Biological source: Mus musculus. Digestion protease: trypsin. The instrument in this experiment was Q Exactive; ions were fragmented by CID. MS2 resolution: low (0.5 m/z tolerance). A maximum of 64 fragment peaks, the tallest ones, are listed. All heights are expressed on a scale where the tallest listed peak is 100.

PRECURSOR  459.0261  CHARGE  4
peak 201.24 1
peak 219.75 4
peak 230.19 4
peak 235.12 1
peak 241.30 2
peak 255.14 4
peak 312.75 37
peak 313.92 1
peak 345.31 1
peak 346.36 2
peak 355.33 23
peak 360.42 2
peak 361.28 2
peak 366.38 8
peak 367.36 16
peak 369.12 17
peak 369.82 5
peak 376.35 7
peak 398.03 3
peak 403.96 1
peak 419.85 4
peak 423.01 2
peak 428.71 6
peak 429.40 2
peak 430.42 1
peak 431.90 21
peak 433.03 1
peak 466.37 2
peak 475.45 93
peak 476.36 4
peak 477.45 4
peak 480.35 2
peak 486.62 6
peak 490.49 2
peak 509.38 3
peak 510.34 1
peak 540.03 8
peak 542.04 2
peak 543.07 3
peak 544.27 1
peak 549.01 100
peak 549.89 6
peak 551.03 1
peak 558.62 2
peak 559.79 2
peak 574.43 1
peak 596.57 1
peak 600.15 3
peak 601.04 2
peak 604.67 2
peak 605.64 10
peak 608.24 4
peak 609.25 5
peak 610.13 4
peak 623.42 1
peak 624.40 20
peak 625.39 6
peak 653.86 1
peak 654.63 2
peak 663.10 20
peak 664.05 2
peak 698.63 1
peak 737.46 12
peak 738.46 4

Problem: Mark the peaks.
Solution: 376.35 = y_1, 431.90 = y_3++, 475.45 = y_4++, 549.01 = y_5++, 366.38 = y_5+++, 605.64 = y_6++, 663.10 = y_7++, 367.36 = b_1, 509.38 = b_3, 624.40 = b_4, 312.75 = b_4++, 737.46 = b_5, 369.12 = b_5++, 540.03 = y_5-H2O++, 510.34 = b_3 13C, 625.39 = b_4 13C, 738.46 = b_5 13C

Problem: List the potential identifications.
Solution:
1. (tmt)-HAADIFSEK(tmt)K(tmt) (confidence 0.99)

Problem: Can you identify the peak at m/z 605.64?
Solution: m/z 605.64 is assigned as y_6++, that is, the last 6 residues (IFSEKK), charge 2+.

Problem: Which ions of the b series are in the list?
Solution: b1, b3, b4 and b5.